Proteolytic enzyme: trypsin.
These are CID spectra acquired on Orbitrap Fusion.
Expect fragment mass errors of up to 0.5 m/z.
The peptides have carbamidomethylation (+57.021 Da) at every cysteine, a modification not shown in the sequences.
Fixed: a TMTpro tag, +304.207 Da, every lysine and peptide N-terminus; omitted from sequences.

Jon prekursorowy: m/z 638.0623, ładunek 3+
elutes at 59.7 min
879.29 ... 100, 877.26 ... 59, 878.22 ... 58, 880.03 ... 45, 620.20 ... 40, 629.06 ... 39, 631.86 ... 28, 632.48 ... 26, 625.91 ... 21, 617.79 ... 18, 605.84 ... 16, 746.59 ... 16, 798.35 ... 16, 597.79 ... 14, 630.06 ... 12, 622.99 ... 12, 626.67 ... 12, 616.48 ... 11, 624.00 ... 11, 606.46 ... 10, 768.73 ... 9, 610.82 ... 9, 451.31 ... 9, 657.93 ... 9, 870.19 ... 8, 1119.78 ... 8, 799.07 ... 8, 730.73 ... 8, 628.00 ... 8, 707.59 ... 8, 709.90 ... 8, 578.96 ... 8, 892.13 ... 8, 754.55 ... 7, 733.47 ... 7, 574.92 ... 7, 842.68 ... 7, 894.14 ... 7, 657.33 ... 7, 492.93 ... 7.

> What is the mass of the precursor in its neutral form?
The expression (m/z − 1.00728) × 3 evaluates to 1911.165 Da.

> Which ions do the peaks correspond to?
| m/z | ion |
|---|---|
| 451.31 | y1 |
| 492.93 | y3 2+ |
| 578.96 | y5 2+ |
| 629.06 | y6 2+ |
| 657.93 | y7 2+ |
| 707.59 | y8 2+ |

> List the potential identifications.
  GHVGTTATKK	99%

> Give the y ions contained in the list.
y1, y3, y5, y6, y7 and y8.

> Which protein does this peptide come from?
Target of rapamycin complex 2 subunit MAPKAP1 (MAPKAP1, Q9BPZ7), residues 167 to 176.

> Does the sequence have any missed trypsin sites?
The enzyme failed to cut after K9, giving a count of 1.